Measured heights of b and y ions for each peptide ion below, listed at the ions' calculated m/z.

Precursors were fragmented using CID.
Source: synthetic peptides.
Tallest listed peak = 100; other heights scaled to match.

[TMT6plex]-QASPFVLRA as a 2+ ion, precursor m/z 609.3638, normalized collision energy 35
229.658 / 9% (y4^2+)
246.156 / 2% (y2)
358.229 / 39% (b1)
359.240 / 9% (y3)
429.266 / 22% (b2)
458.309 / 4% (y4)
516.298 / 45% (b3)
564.840 / 100% (b8^2+)
613.351 / 1% (b4)
702.430 / 28% (y6)
760.419 / 54% (b5)
789.462 / 34% (y7)
859.488 / 60% (b6)
860.499 / 78% (y8)
972.572 / 20% (b7)

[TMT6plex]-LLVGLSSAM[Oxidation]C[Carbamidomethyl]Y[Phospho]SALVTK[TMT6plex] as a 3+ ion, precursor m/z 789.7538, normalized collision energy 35
343.254 / 30% (b1)
376.276 / 62% (y1)
456.338 / 48% (b2)
477.323 / 100% (y2)
545.791 / 4% (y7^2+)
555.407 / 12% (b3)
576.392 / 56% (y3)
612.428 / 2% (b4)
625.806 / 5% (y8^2+)
689.476 / 41% (y4)
699.324 / 10% (y9^2+)
725.512 / 22% (b5)
734.843 / 7% (y10^2+)
760.513 / 23% (y5)
778.359 / 41% (y11^2+)
812.544 / 7% (b6)
821.875 / 11% (y12^2+)
847.545 / 9% (y6)
878.417 / 5% (y13^2+)
899.576 / 4% (b7)
906.927 / 2% (y14^2+)
956.462 / 4% (y15^2+)
970.613 / 10% (b8)
1013.004 / 2% (y16^2+)
1090.575 / 4% (y7)
1117.649 / 12% (b9)
1277.679 / 1% (b10)

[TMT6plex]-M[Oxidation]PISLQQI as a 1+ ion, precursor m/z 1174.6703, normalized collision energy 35
377.206 / 15% (b1)
474.258 / 1% (b2)
587.342 / 31% (b3)
588.335 / 3% (y5)
674.374 / 19% (b4)
787.459 / 41% (b5)
798.472 / 100% (y7)
915.517 / 64% (b6)
1043.576 / 80% (b7)

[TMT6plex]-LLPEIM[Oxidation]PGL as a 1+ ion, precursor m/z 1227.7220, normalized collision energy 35
343.254 / 2% (b1)
433.212 / 2% (y4)
456.338 / 29% (b2)
553.391 / 1% (b3)
682.434 / 37% (b4)
772.391 / 38% (y7)
795.518 / 67% (b5)
885.475 / 15% (y8)
942.553 / 100% (b6)
1039.606 / 1% (b7)
1096.627 / 15% (b8)

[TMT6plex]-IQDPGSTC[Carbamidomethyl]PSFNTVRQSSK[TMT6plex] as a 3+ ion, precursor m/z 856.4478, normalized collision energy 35
343.254 / 5% (b1)
376.276 / 1% (y1)
463.308 / 1% (y2)
471.313 / 6% (b2)
550.340 / 2% (y3)
586.340 / 71% (b3)
678.398 / 2% (y4)
740.414 / 9% (b5)
820.425 / 26% (y12^2+)
827.446 / 2% (b6)
834.500 / 7% (y5)
870.949 / 3% (y13^2+)
914.465 / 3% (y14^2+)
928.494 / 1% (b7)
942.975 / 2% (y15^2+)
945.472 / 2% (b15^2+)
991.502 / 100% (y16^2+)
1049.015 / 2% (y17^2+)
1088.524 / 3% (b8)
1096.534 / 1% (b18^2+)
1113.045 / 3% (y18^2+)
1148.658 / 1% (y8)
1479.812 / 2% (y11)
1827.922 / 2% (y14)

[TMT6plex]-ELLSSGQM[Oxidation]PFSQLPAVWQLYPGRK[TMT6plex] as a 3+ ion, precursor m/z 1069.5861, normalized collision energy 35
472.297 / 29% (b2)
585.381 / 29% (b3)
638.872 / 29% (y8^2+)
672.413 / 29% (b4)
686.451 / 43% (y4)
772.451 / 100% (y11^2+)
828.993 / 14% (y12^2+)
849.514 / 29% (y5)
936.538 / 14% (y14^2+)
944.525 / 43% (b7)
962.598 / 14% (y6)
1058.599 / 43% (y16^2+)
1090.657 / 14% (y7)
1091.560 / 71% (b8)
1132.117 / 14% (y17^2+)
1224.657 / 14% (y19^2+)
1268.173 / 29% (y20^2+)
1276.736 / 43% (y8)
1311.689 / 43% (y21^2+)
1335.682 / 14% (b10)
1416.241 / 14% (b23^2+)
1424.773 / 14% (y23^2+)
1543.895 / 100% (y11)
1663.856 / 43% (b13)

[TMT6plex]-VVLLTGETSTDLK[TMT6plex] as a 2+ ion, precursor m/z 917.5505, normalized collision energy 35
329.239 / 34% (b1)
376.276 / 23% (y1)
428.307 / 55% (b2)
489.360 / 100% (y2)
540.293 / 4% (y8^2+)
541.391 / 79% (b3)
604.387 / 13% (y3)
654.475 / 73% (b4)
705.434 / 14% (y4)
755.523 / 55% (b5)
792.466 / 25% (y5)
812.544 / 16% (b6)
893.514 / 40% (y6)
941.587 / 31% (b7)
1022.557 / 15% (y7)
1042.635 / 20% (b8)
1079.578 / 75% (y8)
1129.667 / 6% (b9)
1180.626 / 82% (y9)
1230.714 / 2% (b10)
1293.710 / 50% (y10)
1345.741 / 79% (b11)
1406.794 / 40% (y11)
1458.825 / 15% (b12)
1505.862 / 36% (y12)

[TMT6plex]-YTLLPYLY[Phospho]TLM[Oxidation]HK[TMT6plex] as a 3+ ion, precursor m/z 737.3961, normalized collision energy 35
257.171 / 6% (y2^2+)
330.689 / 7% (y3^2+)
376.276 / 43% (y1)
387.231 / 4% (y4^2+)
393.234 / 4% (b1)
437.755 / 4% (y5^2+)
494.281 / 4% (b2)
513.335 / 46% (y2)
559.269 / 9% (y6^2+)
607.365 / 21% (b3)
615.811 / 10% (y7^2+)
660.370 / 19% (y3)
697.343 / 20% (y8^2+)
720.449 / 100% (b4)
745.869 / 5% (y9^2+)
773.454 / 7% (y4)
802.411 / 5% (y10^2+)
817.502 / 5% (b5)
858.953 / 4% (y11^2+)
874.502 / 9% (y5)
909.477 / 9% (y12^2+)
917.956 / 9% (b12^2+)
980.565 / 28% (b6)
1093.650 / 11% (b7)
1117.531 / 4% (y6)
1230.615 / 3% (y7)
1336.679 / 6% (b8)
1437.727 / 2% (b9)
1490.732 / 1% (y9)
1550.811 / 3% (b10)
1697.846 / 2% (b11)

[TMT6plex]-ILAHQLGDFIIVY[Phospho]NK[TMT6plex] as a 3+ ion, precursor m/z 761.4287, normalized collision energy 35
343.254 / 3% (b1)
367.178 / 1% (y3^2+)
376.276 / 25% (y1)
396.750 / 8% (b5^2+)
416.712 / 2% (y4^2+)
453.292 / 9% (b6^2+)
456.338 / 3% (b2)
473.254 / 10% (y5^2+)
481.803 / 2% (b7^2+)
490.319 / 15% (y2)
527.375 / 2% (b3)
529.796 / 4% (y6^2+)
539.316 / 31% (b8^2+)
603.330 / 3% (y7^2+)
612.851 / 64% (b9^2+)
660.844 / 6% (y8^2+)
664.434 / 8% (b4)
669.393 / 100% (b10^2+)
689.354 / 6% (y9^2+)
725.935 / 52% (b11^2+)
733.348 / 60% (y3)
745.896 / 25% (y10^2+)
775.469 / 14% (b12^2+)
792.493 / 4% (b5)
809.926 / 3% (y11^2+)
832.417 / 33% (y4)
878.455 / 2% (y12^2+)
896.984 / 7% (b13^2+)
905.577 / 3% (b6)
913.974 / 2% (y13^2+)
945.501 / 54% (y5)
954.005 / 12% (b14^2+)
962.598 / 1% (b7)
970.516 / 2% (y14^2+)
1058.585 / 8% (y6)
1077.625 / 4% (b8)
1205.653 / 4% (y7)
1224.694 / 2% (b9)
1320.680 / 1% (y8)
1337.778 / 5% (b10)
1377.702 / 1% (y9)
1450.862 / 1% (b11)

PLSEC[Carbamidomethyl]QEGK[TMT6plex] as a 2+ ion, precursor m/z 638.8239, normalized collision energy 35
211.144 / 9% (b2)
298.176 / 11% (b3)
345.703 / 1% (y4^2+)
376.276 / 22% (y1)
425.718 / 17% (y5^2+)
427.219 / 19% (b4)
433.297 / 100% (y2)
490.239 / 4% (y6^2+)
533.755 / 15% (y7^2+)
562.340 / 66% (y3)
587.249 / 14% (b5)
590.297 / 12% (y8^2+)
690.398 / 47% (y4)
715.308 / 10% (b6)
844.351 / 21% (b7)
850.429 / 54% (y5)
901.372 / 7% (b8)
979.472 / 20% (y6)
1066.504 / 56% (y7)
1179.588 / 2% (y8)

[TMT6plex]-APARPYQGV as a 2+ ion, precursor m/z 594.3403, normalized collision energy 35
301.207 / 44% (b1)
303.166 / 3% (y3)
313.203 / 6% (b4^2+)
398.260 / 2% (b2)
443.261 / 6% (b6^2+)
444.240 / 4% (y8^2+)
466.230 / 1% (y4)
469.297 / 8% (b3)
507.290 / 22% (b7^2+)
535.801 / 23% (b8^2+)
563.282 / 23% (y5)
625.398 / 12% (b4)
719.383 / 2% (y6)
790.421 / 2% (y7)
885.514 / 1% (b6)
887.473 / 100% (y8)
1013.573 / 3% (b7)